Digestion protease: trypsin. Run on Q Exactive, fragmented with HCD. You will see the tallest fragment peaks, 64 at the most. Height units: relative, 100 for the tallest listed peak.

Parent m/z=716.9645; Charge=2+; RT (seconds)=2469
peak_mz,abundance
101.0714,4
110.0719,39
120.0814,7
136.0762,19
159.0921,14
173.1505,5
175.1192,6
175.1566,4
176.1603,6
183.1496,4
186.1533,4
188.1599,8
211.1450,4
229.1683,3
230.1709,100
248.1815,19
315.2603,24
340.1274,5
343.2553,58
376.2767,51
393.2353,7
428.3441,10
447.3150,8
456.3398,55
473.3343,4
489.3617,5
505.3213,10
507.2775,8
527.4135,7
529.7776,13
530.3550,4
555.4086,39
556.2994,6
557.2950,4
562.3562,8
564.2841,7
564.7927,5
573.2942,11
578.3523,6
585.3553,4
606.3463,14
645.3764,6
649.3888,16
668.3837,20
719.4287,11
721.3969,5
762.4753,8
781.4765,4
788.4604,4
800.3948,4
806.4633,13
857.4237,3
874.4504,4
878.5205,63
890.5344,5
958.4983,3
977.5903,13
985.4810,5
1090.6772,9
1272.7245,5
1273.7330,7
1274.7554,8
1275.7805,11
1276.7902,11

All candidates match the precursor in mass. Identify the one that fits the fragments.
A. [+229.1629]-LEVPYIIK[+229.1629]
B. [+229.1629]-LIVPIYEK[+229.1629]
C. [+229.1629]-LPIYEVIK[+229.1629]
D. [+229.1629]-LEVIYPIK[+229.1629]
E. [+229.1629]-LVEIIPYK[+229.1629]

Choice B, [+229.1629]-LIVPIYEK[+229.1629]. Matched b and y fragment ions: 4 for A, 9 for B, 4 for C, 4 for D and 3 for E.

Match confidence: very strong, 99%
Fragment assignments: immonium Y = 136.0762; int(PI-CO) = 183.1496; int(PI) = 211.1450; cleaved tag = 230.1709; a1 = 315.2603; b1 = 343.2553; y1 = 376.2767; a2 = 428.3441; b2 = 456.3398; y2 = 505.3213; a3 = 527.4135; b3 = 555.4086; y3 = 668.3837; y5 = 878.5205; y6 = 977.5903; y7 = 1090.6772
Probable co-eluting peptide: [+229.1629]-YNVISHDSIQISWK[+229.1629], 3+, precursor 716.74. Ions: b2 = 507.2775; y2 = 562.3562; b3 = 606.3463; y3 = 649.3888; b4 = 719.4287; y4 = 762.4753; b5 = 806.4633; y5 = 890.5344